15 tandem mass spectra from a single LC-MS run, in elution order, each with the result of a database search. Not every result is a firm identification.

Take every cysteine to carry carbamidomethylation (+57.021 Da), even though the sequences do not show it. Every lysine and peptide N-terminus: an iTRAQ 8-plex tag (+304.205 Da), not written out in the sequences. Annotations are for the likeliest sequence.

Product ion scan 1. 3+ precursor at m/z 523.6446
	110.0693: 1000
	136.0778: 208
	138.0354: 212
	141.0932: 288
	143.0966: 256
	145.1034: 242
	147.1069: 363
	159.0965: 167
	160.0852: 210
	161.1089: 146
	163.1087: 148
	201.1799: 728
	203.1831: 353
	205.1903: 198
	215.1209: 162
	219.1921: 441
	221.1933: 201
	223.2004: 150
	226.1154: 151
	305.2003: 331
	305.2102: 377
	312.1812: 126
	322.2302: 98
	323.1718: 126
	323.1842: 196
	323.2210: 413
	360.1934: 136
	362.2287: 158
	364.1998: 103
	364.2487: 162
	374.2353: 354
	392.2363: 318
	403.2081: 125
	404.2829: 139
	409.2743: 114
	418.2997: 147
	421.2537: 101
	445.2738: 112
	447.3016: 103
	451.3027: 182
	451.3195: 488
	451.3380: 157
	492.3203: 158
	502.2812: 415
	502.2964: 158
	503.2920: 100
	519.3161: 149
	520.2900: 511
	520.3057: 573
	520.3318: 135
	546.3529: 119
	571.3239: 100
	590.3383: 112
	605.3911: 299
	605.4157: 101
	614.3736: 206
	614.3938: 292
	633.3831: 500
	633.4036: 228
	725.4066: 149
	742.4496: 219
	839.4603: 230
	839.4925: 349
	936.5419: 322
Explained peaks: none made
Rank 1: no confident match

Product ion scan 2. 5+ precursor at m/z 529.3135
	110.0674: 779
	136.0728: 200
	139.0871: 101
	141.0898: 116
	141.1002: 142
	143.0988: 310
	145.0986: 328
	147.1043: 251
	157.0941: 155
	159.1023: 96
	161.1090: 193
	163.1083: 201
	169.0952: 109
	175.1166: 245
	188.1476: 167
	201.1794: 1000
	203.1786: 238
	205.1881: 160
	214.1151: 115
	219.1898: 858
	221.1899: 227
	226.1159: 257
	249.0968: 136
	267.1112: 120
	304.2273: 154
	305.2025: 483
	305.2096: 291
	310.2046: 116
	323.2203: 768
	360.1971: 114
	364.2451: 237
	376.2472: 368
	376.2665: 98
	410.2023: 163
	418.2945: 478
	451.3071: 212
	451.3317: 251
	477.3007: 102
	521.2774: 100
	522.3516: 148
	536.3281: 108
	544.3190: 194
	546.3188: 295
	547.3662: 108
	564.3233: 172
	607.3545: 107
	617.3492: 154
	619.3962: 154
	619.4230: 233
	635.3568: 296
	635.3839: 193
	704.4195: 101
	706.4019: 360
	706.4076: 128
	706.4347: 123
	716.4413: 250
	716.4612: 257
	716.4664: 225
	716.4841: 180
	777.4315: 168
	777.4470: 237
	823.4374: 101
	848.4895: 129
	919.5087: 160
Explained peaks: none made
Rank 1: no confident match

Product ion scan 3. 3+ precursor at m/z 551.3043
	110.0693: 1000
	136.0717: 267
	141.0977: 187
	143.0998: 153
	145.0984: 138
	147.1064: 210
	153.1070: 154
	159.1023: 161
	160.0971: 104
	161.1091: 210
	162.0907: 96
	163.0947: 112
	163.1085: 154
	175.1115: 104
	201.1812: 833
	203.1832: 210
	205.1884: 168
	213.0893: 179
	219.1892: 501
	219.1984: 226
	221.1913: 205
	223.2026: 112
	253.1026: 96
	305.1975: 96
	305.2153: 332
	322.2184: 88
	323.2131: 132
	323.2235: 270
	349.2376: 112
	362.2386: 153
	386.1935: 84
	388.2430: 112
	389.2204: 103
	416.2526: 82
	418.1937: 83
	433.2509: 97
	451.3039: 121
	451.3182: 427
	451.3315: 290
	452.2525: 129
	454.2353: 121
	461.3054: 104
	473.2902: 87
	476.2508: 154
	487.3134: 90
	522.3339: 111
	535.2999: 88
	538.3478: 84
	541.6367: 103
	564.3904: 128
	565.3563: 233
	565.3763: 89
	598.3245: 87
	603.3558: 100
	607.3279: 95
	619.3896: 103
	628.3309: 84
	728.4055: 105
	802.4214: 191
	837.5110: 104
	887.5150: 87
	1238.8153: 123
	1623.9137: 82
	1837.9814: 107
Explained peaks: none made
Rank 1: unidentified

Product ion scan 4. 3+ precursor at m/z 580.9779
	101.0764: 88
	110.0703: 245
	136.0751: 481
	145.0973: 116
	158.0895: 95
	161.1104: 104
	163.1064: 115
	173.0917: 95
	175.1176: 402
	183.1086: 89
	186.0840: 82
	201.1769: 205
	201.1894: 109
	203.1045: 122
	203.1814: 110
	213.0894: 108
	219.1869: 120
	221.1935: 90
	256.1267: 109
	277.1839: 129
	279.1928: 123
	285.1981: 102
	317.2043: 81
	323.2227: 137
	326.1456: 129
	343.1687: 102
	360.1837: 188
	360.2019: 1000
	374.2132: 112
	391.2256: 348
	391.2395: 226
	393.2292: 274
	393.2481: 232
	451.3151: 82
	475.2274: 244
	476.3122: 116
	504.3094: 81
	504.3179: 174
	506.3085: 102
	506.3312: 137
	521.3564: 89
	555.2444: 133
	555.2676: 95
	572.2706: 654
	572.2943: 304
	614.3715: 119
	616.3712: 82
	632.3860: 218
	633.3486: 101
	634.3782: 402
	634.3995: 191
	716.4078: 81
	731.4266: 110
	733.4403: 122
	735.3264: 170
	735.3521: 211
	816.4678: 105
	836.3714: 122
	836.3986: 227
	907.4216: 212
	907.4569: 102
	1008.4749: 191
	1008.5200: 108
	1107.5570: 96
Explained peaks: none made
Rank 1: no peptide assigned

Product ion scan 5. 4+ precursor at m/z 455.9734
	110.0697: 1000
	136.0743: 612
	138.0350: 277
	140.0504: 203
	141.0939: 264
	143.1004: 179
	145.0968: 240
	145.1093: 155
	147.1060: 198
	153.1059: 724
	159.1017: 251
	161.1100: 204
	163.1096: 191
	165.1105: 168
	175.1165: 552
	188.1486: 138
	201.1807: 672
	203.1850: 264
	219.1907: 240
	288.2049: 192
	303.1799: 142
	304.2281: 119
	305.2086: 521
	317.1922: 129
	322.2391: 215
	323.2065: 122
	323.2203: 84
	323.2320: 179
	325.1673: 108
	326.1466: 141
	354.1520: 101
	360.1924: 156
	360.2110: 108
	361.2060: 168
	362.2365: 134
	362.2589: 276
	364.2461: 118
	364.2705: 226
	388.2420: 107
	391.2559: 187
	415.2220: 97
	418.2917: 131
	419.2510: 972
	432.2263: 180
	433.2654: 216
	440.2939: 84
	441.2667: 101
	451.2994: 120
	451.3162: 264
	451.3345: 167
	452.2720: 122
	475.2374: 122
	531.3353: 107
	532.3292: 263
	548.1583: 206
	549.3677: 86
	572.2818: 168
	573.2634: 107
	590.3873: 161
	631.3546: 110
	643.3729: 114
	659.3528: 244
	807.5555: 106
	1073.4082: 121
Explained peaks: none made
Rank 1: no confident match

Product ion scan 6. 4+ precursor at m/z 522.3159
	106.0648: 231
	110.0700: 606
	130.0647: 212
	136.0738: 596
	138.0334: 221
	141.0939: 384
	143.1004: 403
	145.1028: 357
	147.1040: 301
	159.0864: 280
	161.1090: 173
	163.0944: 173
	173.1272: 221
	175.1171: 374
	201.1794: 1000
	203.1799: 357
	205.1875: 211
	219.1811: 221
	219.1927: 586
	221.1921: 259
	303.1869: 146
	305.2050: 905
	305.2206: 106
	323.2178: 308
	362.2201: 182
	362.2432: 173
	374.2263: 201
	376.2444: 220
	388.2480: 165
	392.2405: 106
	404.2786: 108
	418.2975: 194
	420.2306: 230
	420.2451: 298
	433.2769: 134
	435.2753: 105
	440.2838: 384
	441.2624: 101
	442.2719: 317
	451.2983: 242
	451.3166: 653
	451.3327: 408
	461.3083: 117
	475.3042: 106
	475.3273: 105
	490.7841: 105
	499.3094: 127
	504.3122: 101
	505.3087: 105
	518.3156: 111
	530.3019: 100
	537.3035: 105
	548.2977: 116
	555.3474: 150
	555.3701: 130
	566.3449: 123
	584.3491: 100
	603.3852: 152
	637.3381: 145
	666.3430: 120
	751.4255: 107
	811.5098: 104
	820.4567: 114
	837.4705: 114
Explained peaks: none made
Rank 1: not identified

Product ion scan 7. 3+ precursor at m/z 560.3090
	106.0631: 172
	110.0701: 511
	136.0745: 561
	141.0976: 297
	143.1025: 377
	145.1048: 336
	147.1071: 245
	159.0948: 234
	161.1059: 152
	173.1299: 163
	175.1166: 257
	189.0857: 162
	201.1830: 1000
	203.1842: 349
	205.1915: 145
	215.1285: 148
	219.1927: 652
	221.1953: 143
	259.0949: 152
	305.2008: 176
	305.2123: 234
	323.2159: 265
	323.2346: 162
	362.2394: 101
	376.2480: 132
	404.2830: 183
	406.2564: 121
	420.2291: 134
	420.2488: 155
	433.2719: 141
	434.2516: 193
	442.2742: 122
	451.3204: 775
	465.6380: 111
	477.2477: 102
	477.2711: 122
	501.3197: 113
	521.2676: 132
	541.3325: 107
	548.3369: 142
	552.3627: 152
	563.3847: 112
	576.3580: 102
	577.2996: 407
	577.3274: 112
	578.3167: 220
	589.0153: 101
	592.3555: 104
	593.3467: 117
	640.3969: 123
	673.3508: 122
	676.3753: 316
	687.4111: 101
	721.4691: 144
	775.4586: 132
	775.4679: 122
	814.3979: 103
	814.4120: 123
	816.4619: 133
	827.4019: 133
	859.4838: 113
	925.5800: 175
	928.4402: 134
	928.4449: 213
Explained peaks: none made
Rank 1: no reliable match

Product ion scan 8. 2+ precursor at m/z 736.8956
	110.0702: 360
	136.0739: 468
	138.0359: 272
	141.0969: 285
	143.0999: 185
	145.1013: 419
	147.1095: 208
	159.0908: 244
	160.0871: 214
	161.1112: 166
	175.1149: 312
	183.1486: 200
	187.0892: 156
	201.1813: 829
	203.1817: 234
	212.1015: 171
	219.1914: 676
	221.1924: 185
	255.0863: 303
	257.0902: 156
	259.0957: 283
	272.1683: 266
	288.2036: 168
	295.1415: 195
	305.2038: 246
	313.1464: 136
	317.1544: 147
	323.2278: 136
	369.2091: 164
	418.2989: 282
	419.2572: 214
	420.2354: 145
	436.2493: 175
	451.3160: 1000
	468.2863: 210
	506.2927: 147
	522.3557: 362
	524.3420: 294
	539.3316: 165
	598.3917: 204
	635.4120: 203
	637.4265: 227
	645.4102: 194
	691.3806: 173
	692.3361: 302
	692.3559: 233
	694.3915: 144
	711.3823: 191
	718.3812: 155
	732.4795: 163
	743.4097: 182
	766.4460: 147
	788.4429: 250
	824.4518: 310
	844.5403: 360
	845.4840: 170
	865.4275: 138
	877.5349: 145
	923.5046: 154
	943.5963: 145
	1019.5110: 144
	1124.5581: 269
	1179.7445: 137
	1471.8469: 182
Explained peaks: none made
Rank 1: no reliable match

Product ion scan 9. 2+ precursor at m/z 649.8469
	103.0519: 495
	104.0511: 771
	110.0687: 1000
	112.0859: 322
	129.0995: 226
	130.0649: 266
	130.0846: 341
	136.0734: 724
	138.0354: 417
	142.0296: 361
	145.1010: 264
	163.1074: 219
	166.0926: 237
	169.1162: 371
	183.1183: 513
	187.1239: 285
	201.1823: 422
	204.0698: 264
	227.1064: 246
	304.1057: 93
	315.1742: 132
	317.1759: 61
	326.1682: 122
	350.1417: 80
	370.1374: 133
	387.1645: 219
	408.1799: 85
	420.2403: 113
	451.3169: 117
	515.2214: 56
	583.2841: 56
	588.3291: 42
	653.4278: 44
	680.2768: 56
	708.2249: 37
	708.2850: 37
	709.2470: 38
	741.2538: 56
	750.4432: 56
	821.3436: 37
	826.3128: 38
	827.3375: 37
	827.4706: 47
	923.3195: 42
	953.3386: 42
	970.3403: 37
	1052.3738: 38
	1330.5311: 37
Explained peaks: none made
Rank 1: unknown

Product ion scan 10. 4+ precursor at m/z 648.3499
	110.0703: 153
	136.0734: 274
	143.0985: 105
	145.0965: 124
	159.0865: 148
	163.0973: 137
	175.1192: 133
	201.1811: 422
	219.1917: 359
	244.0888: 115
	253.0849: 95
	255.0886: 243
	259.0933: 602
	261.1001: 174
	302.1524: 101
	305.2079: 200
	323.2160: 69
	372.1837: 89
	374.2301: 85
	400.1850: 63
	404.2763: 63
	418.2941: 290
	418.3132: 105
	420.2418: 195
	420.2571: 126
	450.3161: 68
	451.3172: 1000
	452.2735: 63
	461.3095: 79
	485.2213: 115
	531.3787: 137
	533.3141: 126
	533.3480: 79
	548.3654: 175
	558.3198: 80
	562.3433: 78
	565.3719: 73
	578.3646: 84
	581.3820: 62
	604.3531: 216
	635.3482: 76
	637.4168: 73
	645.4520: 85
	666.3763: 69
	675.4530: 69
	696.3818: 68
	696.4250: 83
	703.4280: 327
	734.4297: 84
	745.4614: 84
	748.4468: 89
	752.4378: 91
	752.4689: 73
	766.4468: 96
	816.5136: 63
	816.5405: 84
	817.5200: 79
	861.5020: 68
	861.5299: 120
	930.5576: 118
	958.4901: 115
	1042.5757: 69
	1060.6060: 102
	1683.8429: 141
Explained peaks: none made
Rank 1: no reliable match

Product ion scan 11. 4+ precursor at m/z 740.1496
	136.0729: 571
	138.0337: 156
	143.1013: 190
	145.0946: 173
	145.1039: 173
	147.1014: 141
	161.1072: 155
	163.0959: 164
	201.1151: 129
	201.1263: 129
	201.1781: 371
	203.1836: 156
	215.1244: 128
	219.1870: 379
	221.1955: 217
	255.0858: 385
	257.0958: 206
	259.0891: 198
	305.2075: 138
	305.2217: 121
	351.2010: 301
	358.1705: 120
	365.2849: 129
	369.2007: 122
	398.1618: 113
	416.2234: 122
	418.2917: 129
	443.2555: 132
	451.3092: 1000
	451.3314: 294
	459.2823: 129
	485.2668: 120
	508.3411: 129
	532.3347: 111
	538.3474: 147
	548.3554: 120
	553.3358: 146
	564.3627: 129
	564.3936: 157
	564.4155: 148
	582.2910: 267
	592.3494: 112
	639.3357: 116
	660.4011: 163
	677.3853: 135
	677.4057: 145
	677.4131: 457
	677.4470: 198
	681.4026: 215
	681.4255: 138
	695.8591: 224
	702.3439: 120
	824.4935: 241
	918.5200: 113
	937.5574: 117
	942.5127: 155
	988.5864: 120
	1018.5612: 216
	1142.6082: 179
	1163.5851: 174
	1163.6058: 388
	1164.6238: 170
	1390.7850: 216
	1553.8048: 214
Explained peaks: 451.3092 y1 | 677.4131 y3 | 824.4935 y4 | 937.5574 y5 | 1163.6058 b8 | 695.8591 b10(2+) | 1553.8048 b11 | 553.3358 y7-18(2+) | 136.0729 imm. Y
Rank 1: HYLSTAADLNYPAISVLFPEK, 0.90

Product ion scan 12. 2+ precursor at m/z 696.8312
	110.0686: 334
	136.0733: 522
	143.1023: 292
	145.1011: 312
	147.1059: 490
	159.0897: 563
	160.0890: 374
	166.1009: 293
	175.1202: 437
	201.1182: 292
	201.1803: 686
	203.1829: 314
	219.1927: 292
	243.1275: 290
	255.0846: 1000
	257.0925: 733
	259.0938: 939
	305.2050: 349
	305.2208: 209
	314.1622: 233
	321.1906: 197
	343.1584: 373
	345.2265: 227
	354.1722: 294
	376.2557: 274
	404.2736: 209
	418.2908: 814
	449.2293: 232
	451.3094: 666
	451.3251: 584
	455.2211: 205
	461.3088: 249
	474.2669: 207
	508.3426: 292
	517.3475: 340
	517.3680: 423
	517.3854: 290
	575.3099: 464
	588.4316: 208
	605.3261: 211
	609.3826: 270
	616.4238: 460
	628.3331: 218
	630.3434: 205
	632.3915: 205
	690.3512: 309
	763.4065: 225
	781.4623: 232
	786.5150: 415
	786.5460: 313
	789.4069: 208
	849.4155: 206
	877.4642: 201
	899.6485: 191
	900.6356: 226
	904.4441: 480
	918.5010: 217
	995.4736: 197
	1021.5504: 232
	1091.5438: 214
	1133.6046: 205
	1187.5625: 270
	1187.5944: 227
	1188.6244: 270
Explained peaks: none made
Rank 1: unknown

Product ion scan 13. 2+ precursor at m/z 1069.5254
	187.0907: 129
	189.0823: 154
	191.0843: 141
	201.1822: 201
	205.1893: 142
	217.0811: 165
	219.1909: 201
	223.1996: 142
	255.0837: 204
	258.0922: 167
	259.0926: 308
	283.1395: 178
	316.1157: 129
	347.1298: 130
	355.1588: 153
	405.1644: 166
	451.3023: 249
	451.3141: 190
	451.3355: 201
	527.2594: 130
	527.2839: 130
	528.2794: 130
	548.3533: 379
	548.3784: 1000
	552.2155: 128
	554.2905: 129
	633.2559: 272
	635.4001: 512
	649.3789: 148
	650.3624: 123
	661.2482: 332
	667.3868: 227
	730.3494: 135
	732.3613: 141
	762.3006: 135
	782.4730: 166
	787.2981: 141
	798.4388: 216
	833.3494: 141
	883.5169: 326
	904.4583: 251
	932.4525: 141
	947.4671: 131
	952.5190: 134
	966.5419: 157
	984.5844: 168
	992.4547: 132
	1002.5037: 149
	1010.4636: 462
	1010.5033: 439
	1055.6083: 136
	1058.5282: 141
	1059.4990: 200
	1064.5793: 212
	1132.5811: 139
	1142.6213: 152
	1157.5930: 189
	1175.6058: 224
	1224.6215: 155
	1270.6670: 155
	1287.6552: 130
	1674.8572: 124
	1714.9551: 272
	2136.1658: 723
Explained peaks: none made
Rank 1: no peptide assigned

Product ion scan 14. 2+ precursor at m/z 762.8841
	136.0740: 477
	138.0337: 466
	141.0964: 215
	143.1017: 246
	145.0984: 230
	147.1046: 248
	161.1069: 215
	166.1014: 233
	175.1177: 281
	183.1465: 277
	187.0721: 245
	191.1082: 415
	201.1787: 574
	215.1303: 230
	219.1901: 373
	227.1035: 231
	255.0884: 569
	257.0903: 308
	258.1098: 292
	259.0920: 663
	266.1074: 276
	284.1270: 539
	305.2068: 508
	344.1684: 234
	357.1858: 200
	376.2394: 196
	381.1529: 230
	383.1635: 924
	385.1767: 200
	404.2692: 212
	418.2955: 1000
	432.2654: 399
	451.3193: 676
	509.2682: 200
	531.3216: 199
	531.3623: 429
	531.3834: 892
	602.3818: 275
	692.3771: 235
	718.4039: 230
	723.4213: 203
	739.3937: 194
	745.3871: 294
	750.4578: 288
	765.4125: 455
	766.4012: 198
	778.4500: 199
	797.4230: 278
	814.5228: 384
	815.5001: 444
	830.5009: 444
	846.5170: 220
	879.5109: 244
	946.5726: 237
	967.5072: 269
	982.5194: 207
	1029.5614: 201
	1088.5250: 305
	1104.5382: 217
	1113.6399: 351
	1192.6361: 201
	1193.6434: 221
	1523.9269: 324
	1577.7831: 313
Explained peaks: none made
Rank 1: no peptide assigned

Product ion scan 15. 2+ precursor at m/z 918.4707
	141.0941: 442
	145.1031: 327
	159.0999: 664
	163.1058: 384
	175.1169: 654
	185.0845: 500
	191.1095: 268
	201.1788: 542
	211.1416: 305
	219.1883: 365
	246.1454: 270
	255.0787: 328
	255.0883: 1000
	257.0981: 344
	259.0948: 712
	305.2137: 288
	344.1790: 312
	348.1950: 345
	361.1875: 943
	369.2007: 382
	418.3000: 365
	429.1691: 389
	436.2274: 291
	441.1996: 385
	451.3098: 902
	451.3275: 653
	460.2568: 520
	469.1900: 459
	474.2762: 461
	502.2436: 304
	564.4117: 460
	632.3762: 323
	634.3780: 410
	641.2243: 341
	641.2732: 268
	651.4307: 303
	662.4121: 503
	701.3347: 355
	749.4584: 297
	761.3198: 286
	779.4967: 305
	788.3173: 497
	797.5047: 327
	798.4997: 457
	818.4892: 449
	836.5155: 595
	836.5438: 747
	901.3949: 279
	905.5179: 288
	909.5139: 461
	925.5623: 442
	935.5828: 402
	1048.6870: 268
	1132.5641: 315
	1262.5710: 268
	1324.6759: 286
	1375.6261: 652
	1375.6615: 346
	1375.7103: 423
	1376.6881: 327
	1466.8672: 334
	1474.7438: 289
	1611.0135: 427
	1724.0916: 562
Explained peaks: none made
Rank 1: unassigned

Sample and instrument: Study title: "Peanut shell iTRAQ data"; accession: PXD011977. The biological source of the sample is Arachis hypogaea. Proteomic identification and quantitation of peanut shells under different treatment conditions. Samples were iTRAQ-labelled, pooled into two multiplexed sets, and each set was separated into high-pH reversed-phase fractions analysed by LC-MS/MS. Conditions of this sample: run type: fraction series; material: shell; extract: high-pH reversed-phase peptide fraction; itraq channels: mixed treatment conditions. Protease used: trypsin. Acquisition was done on TripleTOF 5600.